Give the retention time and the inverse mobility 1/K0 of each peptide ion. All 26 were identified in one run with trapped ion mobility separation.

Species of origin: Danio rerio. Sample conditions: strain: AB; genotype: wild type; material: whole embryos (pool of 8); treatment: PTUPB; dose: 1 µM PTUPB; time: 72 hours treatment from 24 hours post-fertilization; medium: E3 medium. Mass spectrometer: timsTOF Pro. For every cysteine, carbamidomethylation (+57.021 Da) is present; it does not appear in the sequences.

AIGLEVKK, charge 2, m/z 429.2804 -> 1/K0 0.782, RT 25.2 min
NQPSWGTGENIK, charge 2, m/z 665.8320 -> 1/K0 0.907, RT 28.5 min
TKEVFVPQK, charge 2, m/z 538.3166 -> 1/K0 0.838, RT 24.3 min
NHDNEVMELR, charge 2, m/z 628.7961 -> 1/K0 0.917, RT 26.7 min
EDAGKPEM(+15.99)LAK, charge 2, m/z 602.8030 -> 1/K0 0.898, RT 19.4 min
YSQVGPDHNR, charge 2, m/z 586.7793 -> 1/K0 0.848, RT 17.8 min
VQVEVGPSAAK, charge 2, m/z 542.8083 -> 1/K0 0.828, RT 26.2 min
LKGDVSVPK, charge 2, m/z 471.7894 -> 1/K0 0.797, RT 22.9 min
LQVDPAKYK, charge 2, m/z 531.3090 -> 1/K0 0.863, RT 26.3 min
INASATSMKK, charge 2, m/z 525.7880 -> 1/K0 0.832, RT 19.1 min
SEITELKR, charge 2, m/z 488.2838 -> 1/K0 0.801, RT 22.9 min
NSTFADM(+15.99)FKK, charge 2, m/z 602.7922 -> 1/K0 0.882, RT 27.6 min
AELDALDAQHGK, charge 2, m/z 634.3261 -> 1/K0 0.910, RT 26.1 min
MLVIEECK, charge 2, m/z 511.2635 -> 1/K0 0.824, RT 32.0 min
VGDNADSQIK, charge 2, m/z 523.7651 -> 1/K0 0.819, RT 19.4 min
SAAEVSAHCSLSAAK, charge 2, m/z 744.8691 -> 1/K0 1.030, RT 23.2 min
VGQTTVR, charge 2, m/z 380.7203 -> 1/K0 0.723, RT 16.3 min
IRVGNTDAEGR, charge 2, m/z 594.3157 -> 1/K0 0.889, RT 20.4 min
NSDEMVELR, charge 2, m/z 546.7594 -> 1/K0 0.843, RT 29.3 min
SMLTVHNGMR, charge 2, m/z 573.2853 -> 1/K0 0.889, RT 26.3 min
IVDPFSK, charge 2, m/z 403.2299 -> 1/K0 0.722, RT 34.6 min
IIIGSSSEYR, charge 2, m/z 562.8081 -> 1/K0 0.868, RT 29.9 min
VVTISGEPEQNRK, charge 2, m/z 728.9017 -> 1/K0 0.979, RT 23.2 min
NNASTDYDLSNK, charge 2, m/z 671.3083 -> 1/K0 0.912, RT 23.0 min
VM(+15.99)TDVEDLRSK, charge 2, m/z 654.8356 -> 1/K0 0.943, RT 24.3 min
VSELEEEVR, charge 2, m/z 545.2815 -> 1/K0 0.857, RT 27.0 min